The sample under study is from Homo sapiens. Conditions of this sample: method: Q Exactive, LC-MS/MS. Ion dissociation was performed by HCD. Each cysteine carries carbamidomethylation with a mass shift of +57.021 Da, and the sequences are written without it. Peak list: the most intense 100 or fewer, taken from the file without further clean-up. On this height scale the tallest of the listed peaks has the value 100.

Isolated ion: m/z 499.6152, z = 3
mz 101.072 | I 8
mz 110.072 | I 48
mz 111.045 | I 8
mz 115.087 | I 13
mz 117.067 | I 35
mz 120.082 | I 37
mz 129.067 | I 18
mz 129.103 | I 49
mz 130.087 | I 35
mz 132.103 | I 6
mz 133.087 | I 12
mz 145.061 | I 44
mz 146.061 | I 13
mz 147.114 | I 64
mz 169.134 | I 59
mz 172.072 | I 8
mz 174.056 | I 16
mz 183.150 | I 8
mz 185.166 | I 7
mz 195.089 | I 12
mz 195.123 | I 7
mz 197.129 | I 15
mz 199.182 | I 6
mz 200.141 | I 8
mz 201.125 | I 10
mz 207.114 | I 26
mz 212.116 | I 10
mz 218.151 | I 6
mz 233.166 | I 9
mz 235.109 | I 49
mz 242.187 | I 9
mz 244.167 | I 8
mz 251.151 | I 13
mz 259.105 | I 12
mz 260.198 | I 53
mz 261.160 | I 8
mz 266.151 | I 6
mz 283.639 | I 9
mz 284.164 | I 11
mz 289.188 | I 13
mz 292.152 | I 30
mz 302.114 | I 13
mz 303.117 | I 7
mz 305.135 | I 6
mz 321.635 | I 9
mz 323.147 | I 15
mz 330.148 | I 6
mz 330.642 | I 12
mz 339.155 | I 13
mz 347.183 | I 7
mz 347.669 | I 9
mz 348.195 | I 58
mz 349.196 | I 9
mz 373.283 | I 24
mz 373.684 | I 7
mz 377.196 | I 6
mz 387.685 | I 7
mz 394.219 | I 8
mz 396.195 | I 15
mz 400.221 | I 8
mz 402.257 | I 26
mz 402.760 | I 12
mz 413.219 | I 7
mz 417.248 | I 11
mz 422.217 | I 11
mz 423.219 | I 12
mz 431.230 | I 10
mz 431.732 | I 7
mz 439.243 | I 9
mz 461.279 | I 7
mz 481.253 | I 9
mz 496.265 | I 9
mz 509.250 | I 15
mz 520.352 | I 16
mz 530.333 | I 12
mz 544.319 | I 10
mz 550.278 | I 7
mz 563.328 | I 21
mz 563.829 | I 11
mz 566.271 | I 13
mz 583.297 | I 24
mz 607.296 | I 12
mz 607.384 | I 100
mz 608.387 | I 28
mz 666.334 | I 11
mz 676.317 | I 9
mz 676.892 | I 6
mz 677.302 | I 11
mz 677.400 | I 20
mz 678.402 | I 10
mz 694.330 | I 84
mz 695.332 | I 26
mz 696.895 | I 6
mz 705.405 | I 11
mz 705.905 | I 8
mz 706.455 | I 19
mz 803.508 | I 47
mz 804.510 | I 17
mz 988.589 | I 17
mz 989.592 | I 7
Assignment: SGNLHGQPVSFLLK (prob. 0.99)
Formula: C68H109N19O19
Calculated mass: 1495.8147 Da
Residues whose order the peaks leave open: none
Explained peaks:
- 607.384: y5
- 694.330: b7
- 147.114: y1
- 169.134: int(PV-CO)
- 348.195: int(SFL)
- 260.198: y2
- 235.109: int(SF)
- 129.103: y1-H2O
- 110.072: immonium H
- 803.508: y7
- 145.061: b2
- 120.082: immonium F
- 130.087: y1-NH3
- 117.067: a2
- 608.387: y5 M+1
- 207.114: int(SF-CO)
- 402.257: y7^2+
- 695.332: b7 M+1
- 373.283: y3
- 563.328: y10^2+
- 706.455: y6
- 804.510: y7 M+1
- 988.589: y9
- 520.352: y4
- 197.129: int(PV)
- 396.195: b8^2+
- 323.147: int(HGQ)
- 509.250: b5
- 566.271: b6
- 251.151: int(LH)
- 339.155: b7-NH3^2+
- 259.105: b3
- 195.089: int(HG)
- 402.760: y7^2+ M+1
- 677.302: b7-NH3
- 563.829: y10^2+ M+1
- 284.164: int(PVS)
- 666.334: a7
- 705.405: y13^2+
- 422.217: int(GNLH)
- 544.319: int(PVSFL)
- 431.230: int(PVSF)
- 676.317: b7-H2O
- 242.187: y2-H2O
- 349.196: int(SFL) M+1
- 283.639: b6^2+
- 481.253: a5
- 347.669: b7^2+
- 233.166: int(FL-CO)
- 261.160: int(FL)
- 172.072: int(GN)
- 101.072: immonium Q
- 705.905: y13^2+ M+1
- 989.592: y9 M+1
- 461.279: int(SFLL)
- 387.685: b8-NH3^2+
- 266.151: int(PVS-H2O)
- 676.892: y12^2+
- 696.895: y13-NH3^2+